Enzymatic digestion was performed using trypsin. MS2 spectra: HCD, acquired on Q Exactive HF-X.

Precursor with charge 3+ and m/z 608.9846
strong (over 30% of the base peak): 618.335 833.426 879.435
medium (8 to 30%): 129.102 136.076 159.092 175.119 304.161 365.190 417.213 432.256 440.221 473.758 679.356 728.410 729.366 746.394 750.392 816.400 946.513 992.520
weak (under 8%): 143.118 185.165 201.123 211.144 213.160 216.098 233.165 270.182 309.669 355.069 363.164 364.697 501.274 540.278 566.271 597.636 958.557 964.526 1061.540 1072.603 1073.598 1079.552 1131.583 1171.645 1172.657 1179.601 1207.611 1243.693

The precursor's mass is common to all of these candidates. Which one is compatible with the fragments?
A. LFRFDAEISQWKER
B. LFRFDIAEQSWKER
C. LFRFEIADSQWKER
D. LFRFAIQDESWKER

Chosen: A (LFRFDAEISQWKER). A count of matched b and y ions gives 18 for A, 10 for B, 12 for C and 6 for D.

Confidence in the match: high
Labelled peaks: 879.435: b7; 833.426: y6; 618.335: y4; 746.394: y5; 175.119: y1; 432.256: y3; 750.392: b6; 159.092: W immonium; 679.356: b5; 417.213: y6++; 304.161: y2; 992.520: b8; 816.400: y6-NH3; 473.758: y7++; 946.513: y7; 729.366: y5-NH3; 365.190: y5-NH3++; 440.221: b7++; 216.098: internal SQ; 1207.611: b10; 364.697: y5-H2O++; 233.165: a2; 1079.552: b9; 1061.540: b9-H2O; 201.123: internal IS; 964.526: a8; 309.669: y4++; 566.271: internal FRFD; 540.278: b9++